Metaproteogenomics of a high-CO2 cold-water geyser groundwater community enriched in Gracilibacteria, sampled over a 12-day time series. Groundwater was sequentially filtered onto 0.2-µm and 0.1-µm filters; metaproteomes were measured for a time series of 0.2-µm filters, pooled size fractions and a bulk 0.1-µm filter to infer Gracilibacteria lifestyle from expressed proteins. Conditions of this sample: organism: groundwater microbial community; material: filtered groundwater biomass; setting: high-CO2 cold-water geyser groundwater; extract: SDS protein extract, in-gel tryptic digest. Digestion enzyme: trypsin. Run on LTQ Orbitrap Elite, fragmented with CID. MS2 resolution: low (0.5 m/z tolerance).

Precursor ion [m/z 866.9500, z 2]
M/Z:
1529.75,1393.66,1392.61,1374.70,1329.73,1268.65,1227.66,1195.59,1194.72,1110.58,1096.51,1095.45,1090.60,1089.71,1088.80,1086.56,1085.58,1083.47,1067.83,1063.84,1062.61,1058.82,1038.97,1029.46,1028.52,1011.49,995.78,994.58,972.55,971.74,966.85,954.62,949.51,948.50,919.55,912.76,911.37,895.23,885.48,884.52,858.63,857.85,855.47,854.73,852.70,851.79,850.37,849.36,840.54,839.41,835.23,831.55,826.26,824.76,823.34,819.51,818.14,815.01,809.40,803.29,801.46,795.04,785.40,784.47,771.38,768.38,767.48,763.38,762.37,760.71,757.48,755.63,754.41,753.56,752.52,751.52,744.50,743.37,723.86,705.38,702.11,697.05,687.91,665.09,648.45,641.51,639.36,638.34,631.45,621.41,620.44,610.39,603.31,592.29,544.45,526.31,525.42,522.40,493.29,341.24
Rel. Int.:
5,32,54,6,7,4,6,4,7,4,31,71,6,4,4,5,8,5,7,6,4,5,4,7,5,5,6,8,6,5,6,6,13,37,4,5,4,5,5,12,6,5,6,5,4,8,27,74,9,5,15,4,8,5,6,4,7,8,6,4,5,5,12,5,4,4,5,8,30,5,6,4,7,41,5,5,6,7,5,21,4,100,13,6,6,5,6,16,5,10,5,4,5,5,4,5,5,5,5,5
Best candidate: LNIPTVFVSGGPM(ox)EAGK
How sure: high
PTMs: oxidation on M13 | Formula: C77H125N19O24S | Theoretical neutral mass: 1731.8866 Da | Explained intensity: 64% | Bonds covered: 10 of 16 | Measured neutral mass: 1731.885 Da
Assigned peaks: b3 (341.24), a6 (610.39), b6-18 (620.44), b6-17 (621.41), b6 (638.34), b6 isotope (639.36), y14-18^2+ (687.91), y14^2+ (697.05), y7 (705.38), y15^2+ (753.56), a7 (757.48), y8 (762.37), y8 isotope (763.38), b7-18 (767.48), b7 (785.40), y9 (849.36), y9 isotope (850.37), b8 (884.52), b8 isotope (885.48), y10 (948.50), y10 isotope (949.51), b10-17 (1011.49), b10 (1028.52), b11 (1085.58), b11 isotope (1086.56), y11 (1095.45), y11 isotope (1096.51), b13 (1329.73), y14-18 (1374.70), y14 (1392.61), y14 isotope (1393.66), b15 (1529.75)